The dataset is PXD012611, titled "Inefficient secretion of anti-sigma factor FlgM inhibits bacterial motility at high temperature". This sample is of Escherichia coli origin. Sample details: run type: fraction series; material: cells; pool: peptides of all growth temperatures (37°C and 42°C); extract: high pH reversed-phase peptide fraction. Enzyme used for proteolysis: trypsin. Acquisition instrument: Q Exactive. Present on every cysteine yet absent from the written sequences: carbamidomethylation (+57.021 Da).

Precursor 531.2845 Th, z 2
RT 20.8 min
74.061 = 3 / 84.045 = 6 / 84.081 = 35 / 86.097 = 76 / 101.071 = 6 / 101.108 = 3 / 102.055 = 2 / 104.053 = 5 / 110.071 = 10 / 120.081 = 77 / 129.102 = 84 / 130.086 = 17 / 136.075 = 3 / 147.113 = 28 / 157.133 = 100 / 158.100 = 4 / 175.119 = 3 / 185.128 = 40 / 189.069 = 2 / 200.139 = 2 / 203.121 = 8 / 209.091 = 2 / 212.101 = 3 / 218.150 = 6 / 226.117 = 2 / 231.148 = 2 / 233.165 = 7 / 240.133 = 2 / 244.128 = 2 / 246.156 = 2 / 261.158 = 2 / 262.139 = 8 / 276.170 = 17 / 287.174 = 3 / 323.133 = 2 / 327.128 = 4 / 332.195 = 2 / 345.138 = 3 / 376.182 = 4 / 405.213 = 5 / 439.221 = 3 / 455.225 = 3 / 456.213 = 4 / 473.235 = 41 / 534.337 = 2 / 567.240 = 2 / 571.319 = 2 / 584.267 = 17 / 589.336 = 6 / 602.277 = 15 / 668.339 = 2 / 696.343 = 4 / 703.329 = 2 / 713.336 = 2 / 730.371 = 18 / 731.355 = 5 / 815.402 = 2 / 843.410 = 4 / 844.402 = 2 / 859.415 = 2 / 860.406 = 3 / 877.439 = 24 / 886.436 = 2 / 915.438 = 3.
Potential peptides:
1. ALFKEPNDK (prob. 99%)
Calculated mass: 1060.5553 Da; Explained intensity: 87%; Bonds covered: 7 of 8; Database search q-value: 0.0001; Taxon: Escherichia coli; Residues the ladder does not order: A1-L2
Peaks accounted for:
74.061 = 3 [unassigned] / 84.045 = 6 [imm E-H2O] / 84.081 = 35 [imm K-NH3] / 86.097 = 76 [imm L/I] / 101.071 = 6 [unassigned] / 101.108 = 3 [imm K] / 102.055 = 2 [imm E] / 104.053 = 5 [unassigned] / 110.071 = 10 [unassigned] / 120.081 = 77 [imm F] / 129.102 = 84 [y1-H2O+] / 130.086 = 17 [y1-NH3+] / 136.075 = 3 [unassigned] / 147.113 = 28 [y1+] / 157.133 = 100 [a2+] / 158.100 = 4 [unassigned] / 175.119 = 3 [unassigned] / 185.128 = 40 [b2+] / 189.069 = 2 [unassigned] / 200.139 = 2 [unassigned] / 203.121 = 8 [unassigned] / 209.091 = 2 [unassigned] / 212.101 = 3 [internal PN] / 218.150 = 6 [unassigned] / 226.117 = 2 [unassigned] / 231.148 = 2 [unassigned] / 233.165 = 7 [internal LF-CO] / 240.133 = 2 [unassigned] / 244.128 = 2 [y2-H2O+] / 246.156 = 2 [unassigned] / 261.158 = 2 [internal LF] / 262.139 = 8 [y2+] / 276.170 = 17 [internal FK] / 287.174 = 3 [unassigned] / 323.133 = 2 [unassigned] / 327.128 = 4 [internal PND] / 332.195 = 2 [b3+] / 345.138 = 3 [unassigned] / 376.182 = 4 [y3+] / 405.213 = 5 [internal FKE] / 439.221 = 3 [y7++] / 455.225 = 3 [y4-H2O+] / 456.213 = 4 [y4-NH3+] / 473.235 = 41 [y4+] / 534.337 = 2 [unassigned] / 567.240 = 2 [unassigned] / 571.319 = 2 [b5-H2O+] / 584.267 = 17 [y5-H2O+] / 589.336 = 6 [b5+] / 602.277 = 15 [y5+] / 668.339 = 2 [unassigned] / 696.343 = 4 [unassigned] / 703.329 = 2 [unassigned] / 713.336 = 2 [unassigned] / 730.371 = 18 [y6+] / 731.355 = 5 [unassigned] / 815.402 = 2 [unassigned] / 843.410 = 4 [unassigned] / 844.402 = 2 [unassigned] / 859.415 = 2 [unassigned] / 860.406 = 3 [y7-NH3+] / 877.439 = 24 [y7+] / 886.436 = 2 [unassigned] / 915.438 = 3 [unassigned].